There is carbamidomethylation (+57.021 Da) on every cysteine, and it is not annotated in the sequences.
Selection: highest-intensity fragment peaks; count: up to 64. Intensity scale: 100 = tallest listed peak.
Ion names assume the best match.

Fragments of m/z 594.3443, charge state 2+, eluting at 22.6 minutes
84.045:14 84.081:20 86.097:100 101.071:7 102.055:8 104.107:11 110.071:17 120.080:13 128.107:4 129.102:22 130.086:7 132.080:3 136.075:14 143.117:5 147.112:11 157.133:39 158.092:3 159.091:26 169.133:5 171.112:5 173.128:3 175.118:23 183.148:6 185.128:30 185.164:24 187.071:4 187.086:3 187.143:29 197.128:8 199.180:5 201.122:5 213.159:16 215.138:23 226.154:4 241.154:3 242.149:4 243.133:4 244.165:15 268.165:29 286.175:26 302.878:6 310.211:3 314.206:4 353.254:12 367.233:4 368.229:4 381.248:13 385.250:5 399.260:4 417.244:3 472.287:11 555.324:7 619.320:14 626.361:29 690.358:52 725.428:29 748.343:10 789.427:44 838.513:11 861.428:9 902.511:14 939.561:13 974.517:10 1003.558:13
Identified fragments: {"175.118": "y(1)", "385.250": "y(3)", "472.287": "y(4)", "619.320": "y(5)", "690.358": "y(6)", "789.427": "y(7)", "902.511": "y(8)", "1003.558": "y(9)", "185.128": "b(2)", "286.175": "b(3)", "399.260": "b(4)", "158.092": "y(1)-NH3", "368.229": "y(3)-NH3", "555.324": "y(5)-CH4SO", "626.361": "y(6)-CH4SO", "725.428": "y(7)-CH4SO", "838.513": "y(8)-CH4SO", "939.561": "y(9)-CH4SO", "268.165": "b(3)-H2O", "381.248": "b(4)-H2O", "157.133": "a(2)", "143.117": "internal-VA-CO", "171.112": "internal-VA", "185.164": "internal-LV-CO", "187.143": "internal-LT-CO", "197.128": "internal-LT-H2O", "213.159": "internal-LV", "215.138": "internal-LT", "314.206": "internal-TLV", "86.097": "Imm-L/I"}
Match: ALTLVAM(ox)SPLR
Match confidence: 99%
Molecular formula: C52H94N14O15S; Error: -0.3 ppm; Share of listed intensity explained: 68%; Bonds covered: 8 of 10; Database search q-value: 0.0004; Neutral mass: 1186.674 Da

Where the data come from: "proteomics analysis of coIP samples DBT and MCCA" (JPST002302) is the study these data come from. The sample derives from Mus musculus. Proteolytic enzyme: trypsin. Which instrument and fragmentation? Q Exactive and HCD.